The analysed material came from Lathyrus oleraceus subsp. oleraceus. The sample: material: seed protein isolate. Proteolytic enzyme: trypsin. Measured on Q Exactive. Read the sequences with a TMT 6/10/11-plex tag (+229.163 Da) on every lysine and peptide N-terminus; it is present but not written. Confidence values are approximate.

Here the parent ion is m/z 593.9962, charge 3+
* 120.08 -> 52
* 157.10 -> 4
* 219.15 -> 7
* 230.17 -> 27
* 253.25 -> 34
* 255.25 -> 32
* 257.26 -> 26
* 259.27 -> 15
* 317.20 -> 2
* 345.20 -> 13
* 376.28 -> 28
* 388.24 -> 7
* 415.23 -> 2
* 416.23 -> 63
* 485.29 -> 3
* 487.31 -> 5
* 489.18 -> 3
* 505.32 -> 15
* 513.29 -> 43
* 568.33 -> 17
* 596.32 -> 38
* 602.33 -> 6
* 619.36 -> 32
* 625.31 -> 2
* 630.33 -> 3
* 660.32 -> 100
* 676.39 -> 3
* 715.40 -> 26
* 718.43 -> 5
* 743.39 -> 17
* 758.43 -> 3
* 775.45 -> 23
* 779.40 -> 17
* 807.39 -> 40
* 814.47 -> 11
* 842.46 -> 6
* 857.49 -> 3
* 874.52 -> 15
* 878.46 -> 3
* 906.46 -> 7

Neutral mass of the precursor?
It is 1778.967 Da, since (m/z − 1.00728) × 3 gives that value.

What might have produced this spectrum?
DAPM[+15.9949]FVVGVNEK
Confidence: firm, 99%
Also possible: none close

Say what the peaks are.
376.28 [y1] | 505.32 [y2] | 619.36 [y3] | 718.43 [y4] | 775.45 [y5] | 874.52 [y6] | 345.20 [b1] | 416.23 [b2] | 513.29 [b3] | 660.32 [b4] | 807.39 [b5] | 906.46 [b6] | 487.31 [y2-H2O] | 602.33 [y3-NH3] | 758.43 [y5-NH3] | 857.49 [y6-NH3] | 596.32 [b4-CH4SO] | 743.39 [b5-CH4SO] | 842.46 [b6-CH4SO] | 317.20 [a1] | 388.24 [a2] | 485.29 [a3] | 779.40 [a5] | 878.46 [a6] | 157.10 [VG internal] | 120.08 [imm(F)] | 230.17 [whole tag]

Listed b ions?
b1, b2, b3, b4, b5 and b6.